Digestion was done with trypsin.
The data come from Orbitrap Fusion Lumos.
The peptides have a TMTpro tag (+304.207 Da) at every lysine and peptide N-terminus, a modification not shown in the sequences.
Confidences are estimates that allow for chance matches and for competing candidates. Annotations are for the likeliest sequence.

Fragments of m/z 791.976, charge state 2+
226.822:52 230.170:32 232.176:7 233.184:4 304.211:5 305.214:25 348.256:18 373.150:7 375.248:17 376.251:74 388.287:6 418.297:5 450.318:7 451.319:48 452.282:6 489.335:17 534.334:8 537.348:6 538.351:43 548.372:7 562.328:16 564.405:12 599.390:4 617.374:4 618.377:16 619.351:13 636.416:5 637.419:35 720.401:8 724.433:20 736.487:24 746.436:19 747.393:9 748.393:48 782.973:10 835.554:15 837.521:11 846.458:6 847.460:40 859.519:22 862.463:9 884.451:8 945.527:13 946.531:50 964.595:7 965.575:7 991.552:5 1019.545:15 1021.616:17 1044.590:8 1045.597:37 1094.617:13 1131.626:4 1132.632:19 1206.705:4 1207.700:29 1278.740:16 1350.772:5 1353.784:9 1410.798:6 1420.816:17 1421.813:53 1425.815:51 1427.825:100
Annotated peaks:
y1 +K 451.319
y2 +S 538.351
y3 +V 637.419
y4 +V 736.487
y5 +V 835.554
y6 +E 964.595
y7 +G 1021.616
y8 +W 1207.700
b1 +A 376.251
b2 +W 562.328
b3 +G 619.351
b4 +E 748.393
b5 +V 847.460
b6 +V 946.531
b7 +V 1045.597
b8 +S 1132.632
a1 348.256
a2 534.334
a4 720.401
prec-H2O^2 782.973
int(WGE) 373.150
cleaved tag 305.214
Proposed peptides:
1. AWGEVVVSK [99%]
Mods: only the fixed ones
Chemical formula: C61[13C]14H121N13[15N]4O19
Intensity explained: 48%
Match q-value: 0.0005
Order not fixed by the main ion series: none